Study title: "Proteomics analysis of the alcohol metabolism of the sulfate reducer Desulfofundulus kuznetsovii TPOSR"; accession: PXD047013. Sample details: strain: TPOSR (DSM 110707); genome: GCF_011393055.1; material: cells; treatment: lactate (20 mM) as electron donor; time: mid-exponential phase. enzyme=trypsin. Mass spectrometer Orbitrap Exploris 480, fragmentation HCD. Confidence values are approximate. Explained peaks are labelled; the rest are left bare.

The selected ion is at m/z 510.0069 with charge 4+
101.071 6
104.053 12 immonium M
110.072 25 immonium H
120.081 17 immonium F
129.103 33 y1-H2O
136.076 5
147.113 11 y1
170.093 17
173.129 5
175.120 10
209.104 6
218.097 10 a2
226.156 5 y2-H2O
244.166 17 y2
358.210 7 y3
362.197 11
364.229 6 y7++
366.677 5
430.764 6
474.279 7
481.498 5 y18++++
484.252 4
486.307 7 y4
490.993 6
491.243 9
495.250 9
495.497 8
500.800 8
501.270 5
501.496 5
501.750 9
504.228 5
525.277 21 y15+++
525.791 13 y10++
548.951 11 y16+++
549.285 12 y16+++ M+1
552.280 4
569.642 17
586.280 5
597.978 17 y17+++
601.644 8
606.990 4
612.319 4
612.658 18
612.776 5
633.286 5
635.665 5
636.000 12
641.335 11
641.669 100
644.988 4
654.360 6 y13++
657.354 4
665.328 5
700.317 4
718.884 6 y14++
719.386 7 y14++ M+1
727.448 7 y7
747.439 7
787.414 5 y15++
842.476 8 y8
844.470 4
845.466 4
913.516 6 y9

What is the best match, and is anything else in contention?
NMFAHESGIHADGALKNPK
Assignment confidence: 0.99